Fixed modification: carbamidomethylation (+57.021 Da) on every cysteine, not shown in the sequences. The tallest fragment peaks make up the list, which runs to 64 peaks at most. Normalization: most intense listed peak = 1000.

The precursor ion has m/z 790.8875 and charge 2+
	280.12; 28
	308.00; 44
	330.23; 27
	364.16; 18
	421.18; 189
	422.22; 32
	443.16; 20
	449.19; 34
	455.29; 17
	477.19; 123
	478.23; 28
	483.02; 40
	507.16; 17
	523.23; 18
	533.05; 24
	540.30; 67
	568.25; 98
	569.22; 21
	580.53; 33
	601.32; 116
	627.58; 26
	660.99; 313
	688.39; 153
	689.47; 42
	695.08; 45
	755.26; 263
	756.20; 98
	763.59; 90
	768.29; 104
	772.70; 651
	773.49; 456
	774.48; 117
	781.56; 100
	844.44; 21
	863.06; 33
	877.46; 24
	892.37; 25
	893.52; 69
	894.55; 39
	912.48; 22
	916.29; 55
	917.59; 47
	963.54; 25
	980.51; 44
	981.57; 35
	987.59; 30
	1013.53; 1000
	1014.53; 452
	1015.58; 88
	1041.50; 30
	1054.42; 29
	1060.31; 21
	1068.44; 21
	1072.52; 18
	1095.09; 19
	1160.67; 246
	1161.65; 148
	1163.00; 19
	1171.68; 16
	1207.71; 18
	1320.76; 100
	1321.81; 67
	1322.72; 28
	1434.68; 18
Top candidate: LFCFPDLSPS[+27.9949]LEK
Conf.: good
Modified residues: formylation on S10
Molecular formula: C73H109N15O22S
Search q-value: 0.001
Order taken from the database: L1-F2, P5-L7, P9-E12
Interpreted peaks: 421.18 b3, 422.22 b3 13C, 540.30 a4, 568.25 b4, 569.22 b4 13C, 601.32 y5, 660.99 y11++, 688.39 y6, 689.47 y6 13C, 893.52 b7, 894.55 b7 13C, 980.51 b8, 1013.53 y9, 1014.53 y9 13C, 1160.67 y10, 1161.65 y10 13C, 1320.76 y11, 1321.81 y11 13C, 1434.68 b12

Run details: The sample was obtained from Populus tremula x Populus alba. Conditions of this sample: strain: INRA 717-1B4; material: leaf; extract: chitin bead affinity pull-down, SDS-PAGE gel slice in-gel tryptic digest. Cleaved with trypsin. Analysis was carried out on LTQ Orbitrap Velos. Fragment masses are of low resolution, good to about 0.5 m/z.